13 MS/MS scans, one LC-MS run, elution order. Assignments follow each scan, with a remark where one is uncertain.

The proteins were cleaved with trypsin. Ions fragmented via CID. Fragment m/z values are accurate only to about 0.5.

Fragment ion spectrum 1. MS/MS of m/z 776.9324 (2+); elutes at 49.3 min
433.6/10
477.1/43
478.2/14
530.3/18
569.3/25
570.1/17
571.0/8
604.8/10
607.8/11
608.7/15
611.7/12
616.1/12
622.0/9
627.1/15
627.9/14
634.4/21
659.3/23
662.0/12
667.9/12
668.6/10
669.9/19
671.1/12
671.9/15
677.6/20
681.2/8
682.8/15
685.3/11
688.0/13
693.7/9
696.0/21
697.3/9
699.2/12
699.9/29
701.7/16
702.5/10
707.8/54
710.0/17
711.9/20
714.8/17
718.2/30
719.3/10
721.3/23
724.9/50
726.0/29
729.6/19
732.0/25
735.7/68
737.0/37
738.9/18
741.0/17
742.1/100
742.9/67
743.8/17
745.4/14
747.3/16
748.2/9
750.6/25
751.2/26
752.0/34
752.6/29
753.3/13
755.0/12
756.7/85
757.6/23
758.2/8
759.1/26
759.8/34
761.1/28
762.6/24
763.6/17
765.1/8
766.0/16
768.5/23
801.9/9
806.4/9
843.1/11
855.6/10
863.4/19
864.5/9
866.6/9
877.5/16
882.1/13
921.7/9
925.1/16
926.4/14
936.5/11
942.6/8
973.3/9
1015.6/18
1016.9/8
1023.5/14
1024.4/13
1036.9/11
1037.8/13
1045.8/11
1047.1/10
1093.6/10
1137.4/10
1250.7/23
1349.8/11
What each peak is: nothing assigned
Assignment: unknown

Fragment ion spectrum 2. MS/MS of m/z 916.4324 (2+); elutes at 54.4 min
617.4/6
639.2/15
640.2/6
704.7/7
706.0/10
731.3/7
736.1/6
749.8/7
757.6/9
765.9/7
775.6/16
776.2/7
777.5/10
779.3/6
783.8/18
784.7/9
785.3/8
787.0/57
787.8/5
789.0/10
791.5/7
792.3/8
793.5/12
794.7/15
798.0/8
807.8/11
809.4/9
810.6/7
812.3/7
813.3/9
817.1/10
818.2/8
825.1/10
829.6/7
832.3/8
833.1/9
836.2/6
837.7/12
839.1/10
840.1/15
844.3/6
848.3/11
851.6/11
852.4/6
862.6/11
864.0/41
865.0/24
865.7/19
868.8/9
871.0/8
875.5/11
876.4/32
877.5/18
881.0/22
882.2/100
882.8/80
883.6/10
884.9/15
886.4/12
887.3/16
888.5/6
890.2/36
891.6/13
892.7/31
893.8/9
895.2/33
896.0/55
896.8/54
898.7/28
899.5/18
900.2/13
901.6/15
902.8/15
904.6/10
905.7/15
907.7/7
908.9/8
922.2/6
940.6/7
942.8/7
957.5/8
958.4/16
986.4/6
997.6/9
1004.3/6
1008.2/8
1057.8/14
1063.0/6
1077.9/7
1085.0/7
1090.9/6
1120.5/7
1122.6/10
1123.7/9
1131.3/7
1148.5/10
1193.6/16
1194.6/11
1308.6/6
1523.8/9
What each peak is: y10 at 1193.6, b5 at 639.2, y10 13C at 1194.6, y9 at 1122.6, y9 13C at 1123.7, b7-H2O at 779.3, y11 at 1308.6, b5 13C at 640.2
Assignment: [+57.0215]-HDTLDASLQSFQQER
P(correct): 20%
Other possibilities: H[+57.0215]DTLDASLQSFQQER, probability 10%; anything else, probability 70%

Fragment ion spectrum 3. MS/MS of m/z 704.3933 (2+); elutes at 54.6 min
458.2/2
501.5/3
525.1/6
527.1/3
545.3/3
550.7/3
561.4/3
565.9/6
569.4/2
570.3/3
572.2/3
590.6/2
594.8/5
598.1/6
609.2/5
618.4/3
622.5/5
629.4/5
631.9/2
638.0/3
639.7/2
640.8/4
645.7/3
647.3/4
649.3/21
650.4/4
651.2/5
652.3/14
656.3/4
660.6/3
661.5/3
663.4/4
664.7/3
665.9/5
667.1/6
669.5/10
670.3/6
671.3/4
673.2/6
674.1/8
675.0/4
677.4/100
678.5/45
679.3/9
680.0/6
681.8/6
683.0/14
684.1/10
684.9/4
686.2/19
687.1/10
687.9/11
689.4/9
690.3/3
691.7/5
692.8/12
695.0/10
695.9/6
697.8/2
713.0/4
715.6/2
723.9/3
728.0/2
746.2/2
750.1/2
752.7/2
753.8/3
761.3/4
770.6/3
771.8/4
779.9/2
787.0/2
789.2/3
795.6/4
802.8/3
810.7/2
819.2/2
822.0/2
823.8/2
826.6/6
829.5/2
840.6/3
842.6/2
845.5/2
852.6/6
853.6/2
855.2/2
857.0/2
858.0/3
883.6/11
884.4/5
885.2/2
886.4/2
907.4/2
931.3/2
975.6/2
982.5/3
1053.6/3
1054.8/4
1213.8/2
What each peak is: y8 at 883.6, b4 at 525.1, y8 13C at 884.4, y5 at 545.3, y10 at 1053.6, y11 at 1213.8
Assignment: [+57.0215]-HC[+57.0215]AVPQLIATLK
P(correct): 35%
Other possibilities: anything else, probability 65%

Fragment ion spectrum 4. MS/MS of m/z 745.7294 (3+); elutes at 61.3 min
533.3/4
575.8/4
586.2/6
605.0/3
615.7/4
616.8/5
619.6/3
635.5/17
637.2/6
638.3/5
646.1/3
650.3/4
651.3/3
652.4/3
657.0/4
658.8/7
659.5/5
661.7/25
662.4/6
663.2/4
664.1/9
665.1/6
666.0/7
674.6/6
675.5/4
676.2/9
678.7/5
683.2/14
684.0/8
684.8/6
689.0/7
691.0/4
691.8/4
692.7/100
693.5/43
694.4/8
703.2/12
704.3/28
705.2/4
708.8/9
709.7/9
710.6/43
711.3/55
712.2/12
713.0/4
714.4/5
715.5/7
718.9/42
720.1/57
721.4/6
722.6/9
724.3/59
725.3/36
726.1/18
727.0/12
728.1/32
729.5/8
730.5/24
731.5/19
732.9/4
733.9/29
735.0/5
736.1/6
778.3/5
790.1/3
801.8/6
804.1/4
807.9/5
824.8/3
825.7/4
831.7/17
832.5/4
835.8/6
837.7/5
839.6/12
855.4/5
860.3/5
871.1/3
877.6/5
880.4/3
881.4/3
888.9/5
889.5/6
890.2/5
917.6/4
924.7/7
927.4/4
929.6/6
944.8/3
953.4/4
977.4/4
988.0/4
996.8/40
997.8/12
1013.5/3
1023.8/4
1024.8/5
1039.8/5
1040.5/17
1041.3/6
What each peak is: y17++ at 996.8, y14++ at 831.7, y18++ or y9-NH3 at 1040.5, y8 at 929.6
Assignment: [+57.0215]-VSSQDYGRDLQSVQNLLKK
P(correct): 40%
Other possibilities: anything else, probability 60%

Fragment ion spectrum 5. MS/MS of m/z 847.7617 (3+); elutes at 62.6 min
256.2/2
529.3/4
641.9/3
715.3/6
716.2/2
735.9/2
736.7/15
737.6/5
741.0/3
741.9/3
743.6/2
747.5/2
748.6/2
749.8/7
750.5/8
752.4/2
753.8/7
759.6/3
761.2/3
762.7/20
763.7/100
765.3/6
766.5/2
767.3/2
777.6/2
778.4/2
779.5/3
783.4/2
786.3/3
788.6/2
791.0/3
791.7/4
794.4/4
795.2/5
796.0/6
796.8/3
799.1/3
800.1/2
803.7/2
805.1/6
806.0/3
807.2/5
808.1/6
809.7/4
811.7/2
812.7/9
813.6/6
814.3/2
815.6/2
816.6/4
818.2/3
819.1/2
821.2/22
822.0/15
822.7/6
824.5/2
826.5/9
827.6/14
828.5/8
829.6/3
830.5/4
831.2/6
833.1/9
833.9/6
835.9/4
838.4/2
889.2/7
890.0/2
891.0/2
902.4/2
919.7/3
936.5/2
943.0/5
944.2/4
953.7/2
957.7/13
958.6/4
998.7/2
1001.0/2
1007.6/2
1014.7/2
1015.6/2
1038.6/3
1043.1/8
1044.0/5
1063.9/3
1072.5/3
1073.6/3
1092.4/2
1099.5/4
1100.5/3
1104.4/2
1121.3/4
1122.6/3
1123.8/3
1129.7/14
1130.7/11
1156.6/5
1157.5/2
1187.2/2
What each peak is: y20++ at 1129.7, y17++ at 957.7, b6 at 765.3, y5 at 529.3, y12++ at 641.9
Assignment: [+57.0215]-LIDNDHYDSENIAAIRDGLLAR
P(correct): 70%
Other possibilities: anything else, probability 30%

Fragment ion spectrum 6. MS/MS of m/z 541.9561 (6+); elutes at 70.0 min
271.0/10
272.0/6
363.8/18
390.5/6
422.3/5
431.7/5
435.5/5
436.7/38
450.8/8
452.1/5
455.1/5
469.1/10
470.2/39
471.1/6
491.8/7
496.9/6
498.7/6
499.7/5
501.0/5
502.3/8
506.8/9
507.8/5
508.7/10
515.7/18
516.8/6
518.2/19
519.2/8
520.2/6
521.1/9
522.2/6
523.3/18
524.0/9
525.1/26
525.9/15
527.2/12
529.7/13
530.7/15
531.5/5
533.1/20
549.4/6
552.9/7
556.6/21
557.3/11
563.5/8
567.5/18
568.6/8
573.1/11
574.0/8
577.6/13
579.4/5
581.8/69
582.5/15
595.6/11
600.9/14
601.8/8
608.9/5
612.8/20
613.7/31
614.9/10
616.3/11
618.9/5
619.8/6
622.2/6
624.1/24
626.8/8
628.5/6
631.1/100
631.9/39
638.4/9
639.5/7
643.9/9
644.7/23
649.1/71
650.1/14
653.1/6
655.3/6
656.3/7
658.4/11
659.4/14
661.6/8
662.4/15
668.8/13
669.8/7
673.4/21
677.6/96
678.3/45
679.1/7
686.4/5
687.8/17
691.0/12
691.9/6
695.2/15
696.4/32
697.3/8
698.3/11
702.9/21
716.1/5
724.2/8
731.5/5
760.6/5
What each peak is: nothing assigned
Assignment: unknown

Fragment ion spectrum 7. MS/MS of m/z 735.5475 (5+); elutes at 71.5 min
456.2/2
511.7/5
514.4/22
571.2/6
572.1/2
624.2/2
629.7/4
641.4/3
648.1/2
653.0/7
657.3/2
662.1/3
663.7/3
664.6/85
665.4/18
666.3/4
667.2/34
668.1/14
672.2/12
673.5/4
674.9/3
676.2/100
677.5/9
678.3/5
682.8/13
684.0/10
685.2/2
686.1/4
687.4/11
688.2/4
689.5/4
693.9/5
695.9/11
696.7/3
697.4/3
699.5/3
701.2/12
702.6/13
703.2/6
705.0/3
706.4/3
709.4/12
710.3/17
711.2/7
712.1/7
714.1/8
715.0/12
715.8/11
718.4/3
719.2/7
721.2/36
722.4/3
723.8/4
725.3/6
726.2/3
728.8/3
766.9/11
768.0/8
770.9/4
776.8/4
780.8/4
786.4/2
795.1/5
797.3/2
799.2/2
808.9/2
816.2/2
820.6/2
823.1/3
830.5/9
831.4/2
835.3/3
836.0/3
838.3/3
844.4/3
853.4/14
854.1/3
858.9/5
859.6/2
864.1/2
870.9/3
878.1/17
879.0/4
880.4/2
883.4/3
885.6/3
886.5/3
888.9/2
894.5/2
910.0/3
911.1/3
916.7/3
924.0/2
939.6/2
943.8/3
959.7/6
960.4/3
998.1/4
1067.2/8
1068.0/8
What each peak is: y6-NH3 at 667.2, y9++ or b4-H2O at 514.4, y6-NH3 13C at 668.1, b16+++ at 672.2, b17+++ at 695.9, y15++ at 830.5, y5 at 571.2, y4 at 456.2, y5 13C at 572.1
Assignment: HQEHHDDIKREDPTFQALEDFGTELIDSGHR picked at isotope +1
P(correct): 40%
Other possibilities: anything else, probability 60%

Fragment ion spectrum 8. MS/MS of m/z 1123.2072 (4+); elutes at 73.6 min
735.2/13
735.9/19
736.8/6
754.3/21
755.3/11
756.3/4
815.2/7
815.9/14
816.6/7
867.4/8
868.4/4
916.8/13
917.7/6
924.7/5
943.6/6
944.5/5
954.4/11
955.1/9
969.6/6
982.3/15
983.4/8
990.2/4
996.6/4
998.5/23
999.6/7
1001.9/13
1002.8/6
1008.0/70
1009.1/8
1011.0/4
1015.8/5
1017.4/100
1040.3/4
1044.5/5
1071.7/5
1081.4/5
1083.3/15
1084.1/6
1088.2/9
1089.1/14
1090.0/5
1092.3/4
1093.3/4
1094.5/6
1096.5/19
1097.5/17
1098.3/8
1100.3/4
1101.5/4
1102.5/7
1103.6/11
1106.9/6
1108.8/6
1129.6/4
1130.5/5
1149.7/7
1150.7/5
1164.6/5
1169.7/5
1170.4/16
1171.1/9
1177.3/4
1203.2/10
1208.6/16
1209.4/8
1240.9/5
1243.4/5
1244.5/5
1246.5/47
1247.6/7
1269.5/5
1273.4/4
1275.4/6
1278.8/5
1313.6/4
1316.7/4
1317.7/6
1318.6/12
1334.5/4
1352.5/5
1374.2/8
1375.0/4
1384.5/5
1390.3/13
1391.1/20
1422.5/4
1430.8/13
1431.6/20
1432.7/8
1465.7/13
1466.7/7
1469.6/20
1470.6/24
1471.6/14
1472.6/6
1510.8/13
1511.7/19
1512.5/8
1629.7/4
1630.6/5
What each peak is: y6 at 754.3, y12 at 1469.6, b20++ at 1096.5, y8 at 982.3, b26++ or y24-H2O++ at 1430.8, b27++ at 1510.8, y6 13C at 755.3, y8 13C at 983.4, y7 at 867.4, y10 at 1243.4, y7 13C at 868.4, y9 at 1129.6, y22++ at 1313.6, y13 at 1629.7
Assignment: DSDGDGRGDAC[+57.0215]KDDFDHDNVPDIDDIC[+57.0215]PENFDISETDFR picked at isotope +1
P(correct): 85%
Other possibilities: DSDGDGRGDAC[+57.0215]KDDFDHDNVPDIDDIC[+57.0215]PEN[+0.9840]FDISETDFR, probability 5%
Matched intensity: 14%

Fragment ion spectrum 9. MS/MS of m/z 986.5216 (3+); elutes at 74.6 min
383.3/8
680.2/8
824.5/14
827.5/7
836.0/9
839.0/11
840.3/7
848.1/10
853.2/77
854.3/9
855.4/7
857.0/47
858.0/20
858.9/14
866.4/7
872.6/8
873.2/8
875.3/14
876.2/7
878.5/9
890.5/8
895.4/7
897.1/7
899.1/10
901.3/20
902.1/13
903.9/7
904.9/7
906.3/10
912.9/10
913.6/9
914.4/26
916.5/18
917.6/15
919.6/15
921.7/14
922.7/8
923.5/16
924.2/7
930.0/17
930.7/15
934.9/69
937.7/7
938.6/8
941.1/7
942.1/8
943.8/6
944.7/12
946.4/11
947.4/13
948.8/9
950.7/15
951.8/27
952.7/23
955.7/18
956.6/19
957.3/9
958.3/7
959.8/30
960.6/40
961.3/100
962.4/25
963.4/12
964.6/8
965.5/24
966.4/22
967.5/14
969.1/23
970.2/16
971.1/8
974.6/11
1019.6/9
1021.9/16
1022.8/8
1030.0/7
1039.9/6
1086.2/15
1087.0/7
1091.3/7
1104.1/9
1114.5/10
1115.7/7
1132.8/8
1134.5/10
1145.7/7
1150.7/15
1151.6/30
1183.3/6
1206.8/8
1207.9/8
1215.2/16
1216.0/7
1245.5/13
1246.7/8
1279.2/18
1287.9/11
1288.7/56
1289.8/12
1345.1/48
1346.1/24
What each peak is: y26+++ at 934.9, y25++ at 1345.1, y17++ at 857.0, b7 at 916.5, y20++ at 1021.9, b16++ at 923.5, y21++ at 1086.2, b10 at 1245.5, b9-H2O at 1114.5, y18++ at 913.6, y13++ at 680.2, b10 13C at 1246.7, b3 at 383.3
Assignment: [+57.0215]-VLIFQEESEIPASVFVKEPVPSAAEGK
P(correct): 35%
Other possibilities: anything else, probability 65%

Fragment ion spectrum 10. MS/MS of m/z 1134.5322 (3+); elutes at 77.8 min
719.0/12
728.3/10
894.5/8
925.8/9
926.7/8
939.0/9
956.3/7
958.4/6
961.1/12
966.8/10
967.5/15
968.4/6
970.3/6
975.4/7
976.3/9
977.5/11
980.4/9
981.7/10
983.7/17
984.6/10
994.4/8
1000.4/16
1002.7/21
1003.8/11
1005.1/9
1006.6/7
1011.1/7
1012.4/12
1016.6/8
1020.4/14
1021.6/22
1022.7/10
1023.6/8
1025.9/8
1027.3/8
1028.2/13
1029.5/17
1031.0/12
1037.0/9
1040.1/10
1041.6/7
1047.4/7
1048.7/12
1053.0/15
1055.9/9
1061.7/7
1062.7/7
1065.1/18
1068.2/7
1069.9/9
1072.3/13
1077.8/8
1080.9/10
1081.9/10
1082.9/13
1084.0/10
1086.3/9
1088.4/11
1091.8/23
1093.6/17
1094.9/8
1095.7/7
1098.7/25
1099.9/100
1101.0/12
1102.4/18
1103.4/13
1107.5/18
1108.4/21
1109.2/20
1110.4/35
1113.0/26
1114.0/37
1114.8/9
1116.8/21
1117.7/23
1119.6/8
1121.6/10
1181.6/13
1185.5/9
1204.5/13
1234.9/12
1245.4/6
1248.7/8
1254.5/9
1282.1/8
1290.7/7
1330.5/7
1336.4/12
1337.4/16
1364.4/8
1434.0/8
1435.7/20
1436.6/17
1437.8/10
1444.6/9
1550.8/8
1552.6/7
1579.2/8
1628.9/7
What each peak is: y9 at 1110.4, b16++ at 983.7, y18++ at 1020.4, y10 at 1181.6, b22++ at 1254.5, b12-NH3 at 1444.6, b15++ at 925.8, y19++ at 1077.8, y7 at 894.5, b10 at 1248.7
Assignment: NKDVFQC[+57.0215]EVQNVNFQDPASASESIN[+0.9840]FWVK
P(correct): 55%
Other possibilities: anything else, probability 45%

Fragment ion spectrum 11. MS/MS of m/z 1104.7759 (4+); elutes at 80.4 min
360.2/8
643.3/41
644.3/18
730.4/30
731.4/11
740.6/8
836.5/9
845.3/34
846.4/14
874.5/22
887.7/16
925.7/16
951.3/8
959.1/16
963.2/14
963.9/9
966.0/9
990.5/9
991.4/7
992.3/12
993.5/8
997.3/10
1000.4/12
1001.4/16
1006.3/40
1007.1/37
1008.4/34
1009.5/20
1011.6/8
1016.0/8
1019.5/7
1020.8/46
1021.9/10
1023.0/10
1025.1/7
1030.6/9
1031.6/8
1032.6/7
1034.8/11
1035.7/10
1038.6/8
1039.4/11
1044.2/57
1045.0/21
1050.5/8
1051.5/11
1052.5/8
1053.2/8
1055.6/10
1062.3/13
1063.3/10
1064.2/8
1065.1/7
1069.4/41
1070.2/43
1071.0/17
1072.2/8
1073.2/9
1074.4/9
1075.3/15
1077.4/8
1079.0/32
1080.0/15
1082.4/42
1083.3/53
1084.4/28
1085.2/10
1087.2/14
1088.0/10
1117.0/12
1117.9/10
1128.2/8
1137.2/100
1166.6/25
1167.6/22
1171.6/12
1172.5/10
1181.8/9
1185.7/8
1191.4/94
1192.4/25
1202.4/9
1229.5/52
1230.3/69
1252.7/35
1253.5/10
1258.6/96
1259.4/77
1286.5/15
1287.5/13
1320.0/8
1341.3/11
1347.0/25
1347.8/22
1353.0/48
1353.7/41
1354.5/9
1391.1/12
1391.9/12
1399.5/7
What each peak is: b33+++ at 1258.6, b28+++ at 1044.2, b32+++ at 1229.5, b36+++ at 1353.0, y28+++ at 1070.2, b29+++ at 1082.4, y6 at 643.3, b27+++ at 1006.3, y17++ at 1007.1, y9 at 1008.4, y8 at 845.3, y7 at 730.4, b21++ at 1166.6, y9 13C at 1009.5, y6 13C at 644.3, b24+++ at 887.7, y11 at 1286.5, y8 13C at 846.4, y11 13C at 1287.5, y10 at 1171.6, b9 at 1000.4, y7 13C at 731.4, y10 13C at 1172.5, b22++ at 1202.4, y9-H2O at 990.5, y3 at 360.2, b20+++ at 740.6, y12 at 1399.5
Assignment: HEAFESDLAAHQDRVEQIAAIAQELNELDYYDSPSVNAR picked at isotope +1
P(correct): 75%
Other possibilities: anything else, probability 25%

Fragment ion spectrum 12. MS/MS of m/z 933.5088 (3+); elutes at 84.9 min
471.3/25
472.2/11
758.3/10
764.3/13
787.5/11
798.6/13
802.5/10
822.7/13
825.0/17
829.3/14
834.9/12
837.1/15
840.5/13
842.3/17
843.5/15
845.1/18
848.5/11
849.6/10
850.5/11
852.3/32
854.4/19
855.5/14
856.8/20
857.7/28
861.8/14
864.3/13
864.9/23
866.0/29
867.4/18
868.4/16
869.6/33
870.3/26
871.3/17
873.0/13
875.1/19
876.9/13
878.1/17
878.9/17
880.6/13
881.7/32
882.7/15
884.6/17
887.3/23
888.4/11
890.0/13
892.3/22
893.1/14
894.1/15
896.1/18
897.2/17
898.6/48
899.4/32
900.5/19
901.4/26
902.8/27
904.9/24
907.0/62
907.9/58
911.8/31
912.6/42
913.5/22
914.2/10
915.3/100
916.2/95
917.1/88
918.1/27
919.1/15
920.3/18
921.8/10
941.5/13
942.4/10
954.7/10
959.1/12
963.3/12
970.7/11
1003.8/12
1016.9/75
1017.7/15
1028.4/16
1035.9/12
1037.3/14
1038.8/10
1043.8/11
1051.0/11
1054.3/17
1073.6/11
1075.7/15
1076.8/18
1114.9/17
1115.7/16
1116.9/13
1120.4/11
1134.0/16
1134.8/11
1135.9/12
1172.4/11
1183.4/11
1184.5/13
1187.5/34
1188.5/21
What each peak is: nothing assigned
Assignment: unassigned

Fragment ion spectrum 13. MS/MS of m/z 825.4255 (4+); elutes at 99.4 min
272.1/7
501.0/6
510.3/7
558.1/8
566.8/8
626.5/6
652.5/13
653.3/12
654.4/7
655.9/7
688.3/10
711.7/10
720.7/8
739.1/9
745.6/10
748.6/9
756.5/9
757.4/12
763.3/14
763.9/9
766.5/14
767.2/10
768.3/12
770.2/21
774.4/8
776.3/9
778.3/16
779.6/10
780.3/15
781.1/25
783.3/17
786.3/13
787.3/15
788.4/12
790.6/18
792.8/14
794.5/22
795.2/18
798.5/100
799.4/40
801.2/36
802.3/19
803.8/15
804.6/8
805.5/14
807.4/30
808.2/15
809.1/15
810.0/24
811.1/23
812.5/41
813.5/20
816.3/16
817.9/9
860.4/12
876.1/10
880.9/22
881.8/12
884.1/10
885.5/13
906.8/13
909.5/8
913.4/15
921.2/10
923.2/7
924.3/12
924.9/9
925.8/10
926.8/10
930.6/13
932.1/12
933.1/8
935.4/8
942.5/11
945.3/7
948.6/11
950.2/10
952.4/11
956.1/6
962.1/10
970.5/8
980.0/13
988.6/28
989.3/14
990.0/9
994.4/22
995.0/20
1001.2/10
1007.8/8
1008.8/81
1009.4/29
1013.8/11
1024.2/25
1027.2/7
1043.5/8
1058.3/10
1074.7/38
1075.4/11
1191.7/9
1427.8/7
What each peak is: y18++ at 1074.7, y16++ at 988.6, y17++ at 1024.2, y14++ at 880.9, b8 at 787.3, b7 at 688.3, y15++ at 924.9, b6-NH3 at 558.1, a3 at 272.1, b12++ at 626.5
Assignment: NGQGFALVYSITAQSTFNDLQDLREQILR picked at isotope +1
P(correct): 65%
Other possibilities: NGQGFALVYSITAQSTFNDLQDLREQ[+0.9840]ILR, probability 5%; anything else, probability 30%